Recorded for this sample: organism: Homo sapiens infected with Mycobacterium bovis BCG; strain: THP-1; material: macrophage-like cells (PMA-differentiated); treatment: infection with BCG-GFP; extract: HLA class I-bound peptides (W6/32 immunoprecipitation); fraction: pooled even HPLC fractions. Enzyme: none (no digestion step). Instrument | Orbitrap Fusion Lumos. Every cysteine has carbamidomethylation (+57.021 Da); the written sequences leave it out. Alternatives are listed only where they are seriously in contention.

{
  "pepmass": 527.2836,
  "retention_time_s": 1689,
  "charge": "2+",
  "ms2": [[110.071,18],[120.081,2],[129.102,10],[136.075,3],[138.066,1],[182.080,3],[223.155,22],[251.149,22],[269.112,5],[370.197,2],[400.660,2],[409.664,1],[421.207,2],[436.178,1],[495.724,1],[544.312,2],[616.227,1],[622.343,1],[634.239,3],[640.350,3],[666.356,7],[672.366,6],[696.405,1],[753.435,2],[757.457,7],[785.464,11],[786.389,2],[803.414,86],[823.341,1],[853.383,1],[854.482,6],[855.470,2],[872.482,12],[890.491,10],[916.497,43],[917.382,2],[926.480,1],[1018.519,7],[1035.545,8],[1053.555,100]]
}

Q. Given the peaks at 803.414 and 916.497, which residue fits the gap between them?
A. The residue mass of leucine or isoleucine (L/I) is 113.084, which matches the gap of 113.083.

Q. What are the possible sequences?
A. HLHRAGLSY
P(correct): 0.99

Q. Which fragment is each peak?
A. 110.07 is immonium H, 136.08 is immonium Y, 182.08 is y1, 223.16 is a2, 251.15 is b2, 269.11 is y2, 370.20 is b3-H2O, 421.21 is y4-H2O, 544.31 is b4, 666.36 is y6, 672.37 is b6, 786.39 is y7-NH3, 803.41 is y7, 872.48 is b8, 916.50 is y8, 1053.56 is precursor

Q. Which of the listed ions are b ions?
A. b2, b4, b6 and b8.